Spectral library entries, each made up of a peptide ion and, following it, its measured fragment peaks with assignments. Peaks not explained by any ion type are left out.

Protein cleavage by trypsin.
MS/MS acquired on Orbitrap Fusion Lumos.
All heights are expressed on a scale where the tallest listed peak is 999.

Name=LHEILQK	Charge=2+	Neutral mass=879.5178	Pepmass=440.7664
ProductMz  I(rel)     assignment
================================
101.071    190        imm. Q
110.071    354        imm. H
129.102    526        y1-H2O
130.086    279        y1-NH3
147.113    546        y1
215.139    65         int EI-CO
223.155    186        a2
239.114    43         int HE-CO
242.150    81         int LQ
243.133    103        int EI
249.098    35         int HE-H2O
251.150    714        b2
257.160    135        y2-H2O
258.144    248        y2-NH3
267.108    209        int HE
275.171    183        y2
338.208    41         int EIL-H2O
356.217    46         int EIL
362.181    126        b3-H2O
380.192    695        b3
388.255    159        y3
465.281    96         a4
493.275    519        b4
501.339    110        y4
606.358    152        b5
612.369    50         y5-H2O
613.358    68         y5-NH3
630.381    398        y5
750.414    149        y6-NH3
767.440    999        y6
Certainty: almost certain

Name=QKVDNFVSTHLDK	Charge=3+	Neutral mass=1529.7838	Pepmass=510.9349
ProductMz  I(rel)     assignment
================================
101.071    32         a1
110.071    91         imm. H
120.081    352        b2-H2O^2
129.102    137        y1-H2O
130.086    44         y1-NH3
147.113    71         y1
223.154    35         int HL-CO
239.113    27         int TH
239.150    56         b2-H2O
240.133    87         b2-NH3
251.150    94         int HL
262.141    53         y2
308.134    34         int STH-H2O
326.145    170        int STH
339.202    46         b3-NH3
366.177    40         int HLD
375.224    86         y3
439.230    143        int STHL
448.217    30         int NFVS
454.229    52         b4-NH3
467.226    33         int THLD
476.212    27         int VDNF
567.287    31         b5-H2O
568.277    153        b5-NH3
585.295    36         b5
613.328    105        y5
682.351    80         y6-H2O
700.361    999        y6
704.368    70         a6
714.353    123        b6-H2O
715.344    240        b6-NH3
732.367    79         b6
799.430    236        y7
946.495    27         y8
Certainty: almost certain

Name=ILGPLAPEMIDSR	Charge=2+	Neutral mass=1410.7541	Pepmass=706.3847
ProductMz  I(rel)     assignment
================================
127.086    39         int GP-CO
155.081    69         int GP
175.119    19         y1
183.149    62         int PL-CO
199.180    122        a2
211.144    55         int PL
227.102    11         int PE
227.175    42         b2
262.150    215        y2
268.165    130        int LGP
282.181    53         int PLA
284.194    25         b3
339.201    89         int GPLA
353.254    28         a4
358.142    20         int PEM
377.176    14         y3
381.249    23         b4
490.261    12         y4
586.251    26         int PEMID
621.301    60         y5
750.342    29         y6
830.372    26         y7-NH3
847.396    999        y7
918.432    297        y8
1031.516   80         y9
1128.568   106        y10
1185.590   278        y11
1298.677   23         y12
Certainty: almost certain